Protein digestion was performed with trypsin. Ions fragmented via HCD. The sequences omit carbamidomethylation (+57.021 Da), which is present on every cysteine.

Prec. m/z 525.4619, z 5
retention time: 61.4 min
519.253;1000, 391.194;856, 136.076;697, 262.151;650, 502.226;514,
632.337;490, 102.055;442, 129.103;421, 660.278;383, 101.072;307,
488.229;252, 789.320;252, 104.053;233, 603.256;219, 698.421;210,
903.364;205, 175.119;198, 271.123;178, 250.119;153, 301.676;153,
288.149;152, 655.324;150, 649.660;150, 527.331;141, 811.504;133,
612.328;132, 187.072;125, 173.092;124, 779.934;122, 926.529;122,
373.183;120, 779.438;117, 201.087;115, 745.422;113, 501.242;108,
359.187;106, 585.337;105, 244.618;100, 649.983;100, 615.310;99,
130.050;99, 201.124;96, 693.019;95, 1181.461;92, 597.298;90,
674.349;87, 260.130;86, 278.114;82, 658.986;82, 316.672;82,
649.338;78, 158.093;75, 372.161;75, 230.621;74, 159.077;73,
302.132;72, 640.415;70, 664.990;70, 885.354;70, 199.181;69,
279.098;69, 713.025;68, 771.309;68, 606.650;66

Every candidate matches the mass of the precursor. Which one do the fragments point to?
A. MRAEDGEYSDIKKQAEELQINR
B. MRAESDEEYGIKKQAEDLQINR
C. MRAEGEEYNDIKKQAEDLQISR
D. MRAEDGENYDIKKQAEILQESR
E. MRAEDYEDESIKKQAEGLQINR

D

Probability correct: 0.99
Identified fragments: 175.119 [y1], 262.151 [y2], 391.194 [y3], 519.253 [y4], 260.130 [y4 2+], 632.337 [y5], 316.672 [y5 2+], 745.422 [y6], 779.438 [y13 2+], 612.328 [y15 3+], 674.349 [y17 3+], 288.149 [b2], 359.187 [b3], 488.229 [b4], 244.618 [b4 2+], 603.256 [b5], 302.132 [b5 2+], 660.278 [b6], 789.320 [b7], 903.364 [b8], 1181.461 [b10], 158.093 [y1-NH3], 373.183 [y3-H2O], 501.242 [y4-H2O], 502.226 [y4-NH3], 615.310 [y5-NH3], 271.123 [b2-NH3], 771.309 [b7-H2O], 885.354 [b8-H2O], 159.077 [int GE-CO], 173.092 [int AE-CO], 187.072 [int GE], 201.087 [int AE], 250.119 [int NY-CO], 278.114 [int NY], 279.098 [int YD], 101.072 [imm(Q)], 102.055 [imm(E)], 104.053 [imm(M)], 136.076 [imm(Y)], 779.934 [y13 2+ iso1]